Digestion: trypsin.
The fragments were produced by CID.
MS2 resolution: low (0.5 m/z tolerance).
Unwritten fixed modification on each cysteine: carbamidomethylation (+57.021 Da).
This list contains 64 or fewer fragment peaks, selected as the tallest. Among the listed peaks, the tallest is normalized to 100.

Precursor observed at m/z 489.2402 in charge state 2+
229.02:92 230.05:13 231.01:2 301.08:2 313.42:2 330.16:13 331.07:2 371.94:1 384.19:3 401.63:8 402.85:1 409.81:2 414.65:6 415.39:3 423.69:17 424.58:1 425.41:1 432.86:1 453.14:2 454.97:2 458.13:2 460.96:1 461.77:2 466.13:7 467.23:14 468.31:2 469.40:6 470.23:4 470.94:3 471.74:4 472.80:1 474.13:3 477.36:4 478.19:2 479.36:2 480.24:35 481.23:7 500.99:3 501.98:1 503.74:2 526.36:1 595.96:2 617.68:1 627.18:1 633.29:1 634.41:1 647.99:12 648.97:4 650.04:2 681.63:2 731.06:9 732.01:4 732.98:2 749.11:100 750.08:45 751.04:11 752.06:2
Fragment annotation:
- 229.02: y2 +PL
- 330.16: y3 +T
- 500.99: b4
- 647.99: b5 +F
- 749.11: b6 +T
- 423.69: b7²⁺ +P
- 731.06: b6-H2O
- 480.24: p-H2O²⁺
- 501.98: b4 13C
- 648.97: b5 13C
- 732.01: b6-H2O 13C
- 750.08: b6 13C
Best candidate: YHAEFTPL - very high, 99%
Modifications: none | Error: +0.4 ppm | Cleavage: one end was not made by the enzyme